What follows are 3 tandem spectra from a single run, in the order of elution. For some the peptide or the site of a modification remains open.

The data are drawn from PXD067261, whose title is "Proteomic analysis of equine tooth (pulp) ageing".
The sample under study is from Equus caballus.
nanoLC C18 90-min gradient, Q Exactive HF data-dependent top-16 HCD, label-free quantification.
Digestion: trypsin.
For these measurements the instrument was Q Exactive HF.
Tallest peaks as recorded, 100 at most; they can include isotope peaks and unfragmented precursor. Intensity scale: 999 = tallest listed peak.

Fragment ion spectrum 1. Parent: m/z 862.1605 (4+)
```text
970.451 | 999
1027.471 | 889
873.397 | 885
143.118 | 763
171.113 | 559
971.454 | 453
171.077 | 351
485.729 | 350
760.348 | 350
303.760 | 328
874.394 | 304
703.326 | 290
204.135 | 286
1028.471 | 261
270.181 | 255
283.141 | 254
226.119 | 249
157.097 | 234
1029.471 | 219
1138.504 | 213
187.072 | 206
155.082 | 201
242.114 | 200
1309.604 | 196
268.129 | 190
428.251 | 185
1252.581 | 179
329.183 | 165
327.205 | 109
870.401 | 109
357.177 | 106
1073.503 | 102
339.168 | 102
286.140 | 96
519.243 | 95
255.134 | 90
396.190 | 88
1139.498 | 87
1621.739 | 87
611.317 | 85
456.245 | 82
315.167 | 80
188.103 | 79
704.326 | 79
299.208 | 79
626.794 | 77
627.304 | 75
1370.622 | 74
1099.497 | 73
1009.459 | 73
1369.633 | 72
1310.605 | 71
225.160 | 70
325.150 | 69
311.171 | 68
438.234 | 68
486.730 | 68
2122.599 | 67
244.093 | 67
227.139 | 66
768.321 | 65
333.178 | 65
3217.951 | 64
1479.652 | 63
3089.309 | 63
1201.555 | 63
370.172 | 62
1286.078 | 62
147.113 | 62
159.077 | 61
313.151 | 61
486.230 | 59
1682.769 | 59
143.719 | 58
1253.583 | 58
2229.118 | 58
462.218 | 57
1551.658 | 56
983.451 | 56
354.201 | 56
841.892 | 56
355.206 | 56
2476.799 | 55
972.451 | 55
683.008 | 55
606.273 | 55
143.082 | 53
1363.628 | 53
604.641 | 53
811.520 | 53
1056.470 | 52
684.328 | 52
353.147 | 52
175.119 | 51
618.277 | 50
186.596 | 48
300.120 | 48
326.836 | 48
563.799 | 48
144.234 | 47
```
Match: unassigned

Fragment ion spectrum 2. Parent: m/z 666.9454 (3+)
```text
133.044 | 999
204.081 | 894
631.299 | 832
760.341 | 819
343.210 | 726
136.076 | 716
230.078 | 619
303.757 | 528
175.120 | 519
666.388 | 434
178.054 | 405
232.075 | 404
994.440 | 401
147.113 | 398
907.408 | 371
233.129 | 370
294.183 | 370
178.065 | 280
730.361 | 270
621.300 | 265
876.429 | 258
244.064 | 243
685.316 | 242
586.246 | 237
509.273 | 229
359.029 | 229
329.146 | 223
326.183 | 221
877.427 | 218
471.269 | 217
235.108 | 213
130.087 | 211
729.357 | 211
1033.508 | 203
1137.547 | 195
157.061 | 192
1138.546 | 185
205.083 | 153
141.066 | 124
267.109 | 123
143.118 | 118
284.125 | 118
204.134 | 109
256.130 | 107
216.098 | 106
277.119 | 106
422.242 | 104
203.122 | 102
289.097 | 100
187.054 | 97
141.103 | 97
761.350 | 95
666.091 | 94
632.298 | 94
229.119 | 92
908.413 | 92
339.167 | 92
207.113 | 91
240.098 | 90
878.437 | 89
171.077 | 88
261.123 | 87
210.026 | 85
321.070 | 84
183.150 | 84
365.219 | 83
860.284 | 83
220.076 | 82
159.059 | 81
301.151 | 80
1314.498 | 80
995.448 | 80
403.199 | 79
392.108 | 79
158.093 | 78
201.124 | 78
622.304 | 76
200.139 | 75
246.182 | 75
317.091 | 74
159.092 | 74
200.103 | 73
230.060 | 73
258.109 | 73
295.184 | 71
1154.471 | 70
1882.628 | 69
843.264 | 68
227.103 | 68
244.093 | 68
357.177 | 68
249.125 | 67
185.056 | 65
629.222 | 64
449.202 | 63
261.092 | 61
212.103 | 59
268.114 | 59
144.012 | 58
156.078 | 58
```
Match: NN[+0.9840]VEQVC[+57.0215]C[+57.0215]SFEC[+57.0215]QPAR (confidence 55%) or N[+0.9840]NVEQVC[+57.0215]C[+57.0215]SFEC[+57.0215]QPAR (confidence 45%)
The site of the modification is ambiguous.
Fragment annotation (top candidate): 133.044 is immonium C(cam); 158.093 is y1-NH3+; 175.120 is y1+; 230.078 is b2+; 301.151 is a3+; 326.183 is y3-NH3+; 329.146 is b3+; 339.167 is int VEQ-H2O; 343.210 is y3+; 357.177 is int VEQ; 471.269 is y4+; 586.246 is b5+; 631.299 is y5+; 632.298 is y5+ iso1; 685.316 is b6+; 760.341 is y6+; 761.350 is y6+ iso1; 907.408 is y7+; 908.413 is y7+ iso1; 994.440 is y8+; 995.448 is y8+ iso1; 1154.471 is y9+; 1314.498 is y10+

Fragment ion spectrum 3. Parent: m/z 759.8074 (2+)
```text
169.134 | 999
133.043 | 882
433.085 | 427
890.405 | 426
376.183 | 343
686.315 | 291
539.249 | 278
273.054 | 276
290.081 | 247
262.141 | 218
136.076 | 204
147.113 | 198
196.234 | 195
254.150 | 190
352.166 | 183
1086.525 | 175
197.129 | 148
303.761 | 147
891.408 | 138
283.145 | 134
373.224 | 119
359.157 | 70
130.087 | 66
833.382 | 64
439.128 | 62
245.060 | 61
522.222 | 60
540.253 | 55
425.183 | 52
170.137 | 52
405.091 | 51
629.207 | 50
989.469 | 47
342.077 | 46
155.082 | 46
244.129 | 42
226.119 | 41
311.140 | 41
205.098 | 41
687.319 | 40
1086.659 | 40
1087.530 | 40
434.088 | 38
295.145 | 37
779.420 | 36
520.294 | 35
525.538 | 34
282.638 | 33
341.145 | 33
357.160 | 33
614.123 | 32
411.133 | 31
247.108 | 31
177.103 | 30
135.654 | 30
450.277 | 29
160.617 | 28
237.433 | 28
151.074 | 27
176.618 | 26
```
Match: C[+39.9949]EC[+57.0215]PVGFFYNDK (confidence 75%)
Fragment annotation: 130.087 is y1-NH3+; 133.043 is immonium C(cam); 136.076 is immonium Y; 147.113 is y1+; 169.134 is int PV-CO; 170.137 is int PV-CO iso1; 177.103 is int GF-CO; 197.129 is int PV; 205.098 is int GF; 244.129 is y2-H2O+; 245.060 is a2+; 254.150 is int PVG; 262.141 is y2+; 273.054 is b2+; 283.145 is int FY-CO; 290.081 is int EC[+57.0215]; 295.145 is int FF; 311.140 is int FY; 352.166 is int GFF; 357.160 is int C[+57.0215]PV; 359.157 is y3-NH3+; 376.183 is y3+; 405.091 is a3+; 425.183 is int FYN; 433.085 is b3+; 434.088 is b3+ iso1; 522.222 is y4-NH3+; 539.249 is y4+; 540.253 is y4+ iso1; 629.207 is b5+; 686.315 is y5+; 687.319 is y5+ iso1; 833.382 is y6+; 890.405 is y7+; 891.408 is y7+ iso1; 989.469 is y8+; 1086.525 is y9+; 1087.530 is y9+ iso1